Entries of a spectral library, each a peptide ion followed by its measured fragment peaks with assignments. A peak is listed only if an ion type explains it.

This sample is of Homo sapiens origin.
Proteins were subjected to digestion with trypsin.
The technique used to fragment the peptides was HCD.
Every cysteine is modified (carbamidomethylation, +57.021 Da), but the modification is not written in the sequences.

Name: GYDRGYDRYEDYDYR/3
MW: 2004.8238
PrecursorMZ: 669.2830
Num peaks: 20
112.087 5 R-NH3 immonium
136.075 49 Y immonium
158.092 7 y(1)-NH3
175.119 20 y(1)
193.097 19 a(2)
221.091 4 b(2)
321.154 7 y(2)-NH3
338.181 100 y(2)
492.218 9 b(4)
590.249 4 y(8)²⁺
616.269 7 y(4)
638.266 3 b(10)²⁺
695.784 21 b(11)²⁺
731.295 4 y(5)
799.335 5 a(7)
826.316 3 b(13)-NH3²⁺
827.329 13 b(7)
834.828 34 b(13)²⁺
842.327 7 y(6)-H2O
966.401 3 b(8)-NH3
Confidence: 99%

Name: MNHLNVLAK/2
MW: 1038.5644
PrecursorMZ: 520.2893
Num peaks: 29
104.053 46 M immonium
110.072 45 H immonium
129.102 63 y(1)-H2O
130.086 43 y(1)-NH3
147.113 73 y(1)
200.139 11 y(2)-H2O
218.150 71 y(2)
229.064 17 b(2)-NH3
246.090 16 b(2)
251.149 12 HL internal
327.202 17 LNV internal
331.234 22 y(3)
365.139 20 b(3)-H2O
366.121 12 b(3)-NH3
383.149 42 b(3)
397.748 100 y(7)²⁺
446.256 13 y(8)-NH3²⁺
454.768 37 y(8)²⁺
464.261 10 HLNV internal
496.231 11 b(4)
511.776 48 prec-NH3²⁺
544.344 31 y(5)
610.276 18 b(5)
657.429 49 y(6)
692.318 19 b(6)-NH3
709.345 40 b(6)
794.490 35 y(7)
822.430 15 b(7)
908.532 10 y(8)
Confidence: 99%

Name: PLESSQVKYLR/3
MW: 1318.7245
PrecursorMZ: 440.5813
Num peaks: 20
136.075 28 Y immonium
175.119 46 y(1)
183.149 100 a(2)
211.143 31 b(2)
215.139 29 LE-CO internal
243.132 27 LE internal
288.202 21 y(2)
340.185 12 b(3)
395.234 13 y(6)-NH3²⁺
447.266 28 y(7)²⁺
451.267 67 y(3)
490.778 72 y(8)²⁺
546.294 68 y(9)-H2O²⁺
555.300 88 y(9)²⁺
579.361 85 y(4)
611.841 88 y(10)²⁺
678.431 54 y(5)
806.487 13 y(6)
893.516 18 y(7)
980.548 42 y(8)
Confidence: 99%